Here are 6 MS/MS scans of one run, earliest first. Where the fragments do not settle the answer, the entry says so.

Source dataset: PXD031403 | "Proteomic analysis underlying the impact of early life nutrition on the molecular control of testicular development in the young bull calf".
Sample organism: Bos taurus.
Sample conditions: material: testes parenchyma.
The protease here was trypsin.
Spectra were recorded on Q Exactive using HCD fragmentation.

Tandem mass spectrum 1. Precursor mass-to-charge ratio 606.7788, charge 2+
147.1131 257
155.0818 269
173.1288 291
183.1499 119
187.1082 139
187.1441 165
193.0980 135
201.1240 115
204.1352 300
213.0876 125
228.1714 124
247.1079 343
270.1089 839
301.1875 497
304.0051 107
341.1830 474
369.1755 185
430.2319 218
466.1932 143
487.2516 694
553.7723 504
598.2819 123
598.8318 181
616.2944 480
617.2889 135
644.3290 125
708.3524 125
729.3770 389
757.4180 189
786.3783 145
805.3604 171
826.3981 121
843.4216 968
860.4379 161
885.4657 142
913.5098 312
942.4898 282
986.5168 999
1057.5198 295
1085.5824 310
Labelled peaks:
805.3604  y7
193.0980  a2
Leading candidate: GYSVDVDTEAR selected as M+1 [low, 50%]

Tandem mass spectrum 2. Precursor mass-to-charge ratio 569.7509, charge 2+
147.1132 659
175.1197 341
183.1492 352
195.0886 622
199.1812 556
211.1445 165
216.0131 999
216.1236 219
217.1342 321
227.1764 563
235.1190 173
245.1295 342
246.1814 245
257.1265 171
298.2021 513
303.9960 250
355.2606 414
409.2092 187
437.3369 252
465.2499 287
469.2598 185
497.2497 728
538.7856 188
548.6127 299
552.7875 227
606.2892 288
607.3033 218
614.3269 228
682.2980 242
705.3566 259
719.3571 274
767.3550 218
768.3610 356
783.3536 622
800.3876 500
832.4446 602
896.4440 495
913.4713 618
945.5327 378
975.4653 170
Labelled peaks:
147.1132  y1
606.2892  y5
705.3566  y6
Leading candidate: GDMEVLEGC[Carbamidomethyl]K selected as M+1 [medium, 65%]

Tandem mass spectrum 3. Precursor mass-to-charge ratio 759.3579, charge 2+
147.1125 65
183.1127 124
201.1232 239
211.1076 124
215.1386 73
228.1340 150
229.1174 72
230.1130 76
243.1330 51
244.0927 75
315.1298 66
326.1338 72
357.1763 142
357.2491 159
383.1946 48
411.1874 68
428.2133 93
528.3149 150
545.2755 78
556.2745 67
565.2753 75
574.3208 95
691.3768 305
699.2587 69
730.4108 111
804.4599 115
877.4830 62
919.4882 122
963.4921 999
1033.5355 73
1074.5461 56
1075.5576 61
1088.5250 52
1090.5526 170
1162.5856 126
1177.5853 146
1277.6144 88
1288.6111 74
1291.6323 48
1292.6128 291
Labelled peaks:
1088.5250  y10
1288.6111  y12
230.1130  b2
699.2587  b7-H2O
Leading candidate: TQAEGDDEAALLER [low, 45%]

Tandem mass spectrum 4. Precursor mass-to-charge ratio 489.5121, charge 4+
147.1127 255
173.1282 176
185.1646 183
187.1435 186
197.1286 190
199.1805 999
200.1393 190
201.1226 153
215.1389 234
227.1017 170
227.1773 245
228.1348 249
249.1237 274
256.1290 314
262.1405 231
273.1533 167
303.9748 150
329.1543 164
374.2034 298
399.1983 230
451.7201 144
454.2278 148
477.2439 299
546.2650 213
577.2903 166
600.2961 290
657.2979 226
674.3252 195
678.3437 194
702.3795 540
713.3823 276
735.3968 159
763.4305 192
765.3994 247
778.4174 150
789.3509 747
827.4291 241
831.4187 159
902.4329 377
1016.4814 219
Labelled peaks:
147.1127  y1
262.1405  y2
399.1983  y3
546.2650  y4
674.3252  y5
789.3509  y6
902.4329  y7
451.7201  y7++
1016.4814  y8
678.3437  y11++
227.1773  b2
657.2979  y5-NH3
329.1543  y5-NH3++
199.1805  a2
173.1282  int(LS-CO)
200.1393  int(LN-CO)
201.1226  int(LS)
227.1017  int(PE)
228.1348  int(LN)
273.1533  int(SK[Carbamidomethyl])
374.2034  int(SK[Carbamidomethyl]T)
454.2278  int(PELN)
Leading candidate: LLSK[Carbamidomethyl]TPELNLDQFHDK [medium, 70%]

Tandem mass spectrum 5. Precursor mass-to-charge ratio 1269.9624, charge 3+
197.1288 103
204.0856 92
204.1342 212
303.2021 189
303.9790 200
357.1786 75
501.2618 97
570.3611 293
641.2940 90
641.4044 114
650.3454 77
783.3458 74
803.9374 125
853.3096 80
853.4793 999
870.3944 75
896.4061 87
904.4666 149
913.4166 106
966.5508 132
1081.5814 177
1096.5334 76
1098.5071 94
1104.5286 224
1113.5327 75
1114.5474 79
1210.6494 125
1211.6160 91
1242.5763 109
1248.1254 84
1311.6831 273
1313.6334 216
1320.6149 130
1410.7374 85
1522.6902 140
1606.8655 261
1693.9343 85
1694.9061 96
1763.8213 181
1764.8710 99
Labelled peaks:
204.1342  y2
303.2021  y3
570.3611  y6
641.4044  y7
853.4793  y9
966.5508  y10
1081.5814  y11
1210.6494  y12
1311.6831  y13
1410.7374  y14
1606.8655  y16
803.9374  y16++
1693.9343  y17
357.1786  b3
913.4166  b9
1113.5327  b11
1242.5763  b12
1313.6334  b13
896.4061  b9-NH3
1096.5334  b11-NH3
1522.6902  b15-NH3
197.1288  int(PV)
Leading candidate: ENLVGAEEASLEAPEVSSTEASPVVTEDIPDAPAVVGK selected as M+1 [fairly high, 90%]

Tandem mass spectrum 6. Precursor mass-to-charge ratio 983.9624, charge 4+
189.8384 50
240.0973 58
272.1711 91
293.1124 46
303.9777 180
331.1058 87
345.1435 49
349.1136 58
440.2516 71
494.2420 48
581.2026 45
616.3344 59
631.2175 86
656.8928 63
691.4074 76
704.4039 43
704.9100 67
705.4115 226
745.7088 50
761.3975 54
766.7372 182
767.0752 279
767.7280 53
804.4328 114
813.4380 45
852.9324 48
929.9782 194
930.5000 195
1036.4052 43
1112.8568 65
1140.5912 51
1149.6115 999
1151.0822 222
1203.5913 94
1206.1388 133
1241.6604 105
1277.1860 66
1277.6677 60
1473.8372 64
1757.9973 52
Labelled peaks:
616.3344  y5
929.9782  y16++
1149.6115  y20++
766.7372  y20+++
1206.1388  y21++
804.4328  y21+++
1241.6604  y22++
1277.1860  y23++
349.1136  b3
1140.5912  y20-H2O++
331.1058  b3-H2O
581.2026  b5-H2O
293.1124  int(YE)
440.2516  int(PTLQ)
767.0752  y20+++ isotope
Leading candidate: STC[Carbamidomethyl]SYYEDEDEAALPTLQPHSALLENMHIEQLAR selected as M+1 [low, 60%]